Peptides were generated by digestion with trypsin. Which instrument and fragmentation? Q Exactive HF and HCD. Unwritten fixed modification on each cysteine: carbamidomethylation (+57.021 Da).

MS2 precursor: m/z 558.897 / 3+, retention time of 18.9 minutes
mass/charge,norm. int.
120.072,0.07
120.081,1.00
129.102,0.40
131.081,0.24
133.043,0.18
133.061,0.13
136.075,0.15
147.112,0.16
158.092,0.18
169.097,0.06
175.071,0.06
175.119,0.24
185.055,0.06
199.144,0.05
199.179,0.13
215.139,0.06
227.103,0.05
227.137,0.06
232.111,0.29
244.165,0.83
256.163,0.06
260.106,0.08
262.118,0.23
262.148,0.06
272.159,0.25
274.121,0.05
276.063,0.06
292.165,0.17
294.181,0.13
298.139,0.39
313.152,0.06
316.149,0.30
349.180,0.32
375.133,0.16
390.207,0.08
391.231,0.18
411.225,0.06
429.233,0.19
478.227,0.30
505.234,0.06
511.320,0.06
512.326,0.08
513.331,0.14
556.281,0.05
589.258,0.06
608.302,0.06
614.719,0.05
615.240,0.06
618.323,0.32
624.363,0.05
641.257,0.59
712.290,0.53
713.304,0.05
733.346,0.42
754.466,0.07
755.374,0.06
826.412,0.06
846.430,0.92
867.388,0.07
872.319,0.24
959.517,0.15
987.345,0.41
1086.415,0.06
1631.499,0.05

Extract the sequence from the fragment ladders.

A precursor at m/z 558.897 with charge 3+ means a neutral mass of 1673.669 Da.

We read the y series from the C-terminus, starting from water plus a proton (19.018):
y1 175.119: +156.101 = R
y2 262.148: +87.029 = S
y3 349.180: +87.032 = S
y4 478.227: +129.047 = E
y5 641.257: +163.030 = M(+31.99)
y6 712.290: +71.033 = A
y7 872.319: +160.029 = C(+57.02)
y8 987.345: +115.026 = D
y9 1086.415: +99.070 = V
The last y ion falls 588.26 short of MH+, which corresponds to a stretch that the mass alone does not identify

The b series is read from the N-terminus and starts from a proton (1.007):
b? 316.149: +315.142 = possibly E + W (order not shown)
b? 429.233: +113.084 = L/I
b? 589.258: +160.025 = C(+57.02)

These steps get as far as {315.142}LCVDCAM[+31.9898]ESSR, leaving the gaps open. Each L may be isoleucine.

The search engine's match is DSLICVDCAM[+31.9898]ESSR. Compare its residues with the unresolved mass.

Gap 315.142 -> DSL (315.143)
Whole peptide: calculated 1673.670 Da, measured 1673.669.

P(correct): 0.90
Labelled peaks: 133.043 imm. C(cam), 158.092 y1-NH3, 175.071 a2, 175.119 y1, 185.055 b2-H2O, 262.148 y2, 298.139 b3-H2O, 316.149 b3, 349.180 y3, 375.133 int CVD, 411.225 b4-H2O, 429.233 b4, 478.227 y4, 589.258 b5, 614.719 y10-H2O 2+, 641.257 y5, 712.290 y6, 872.319 y7, 987.345 y8, 1086.415 y9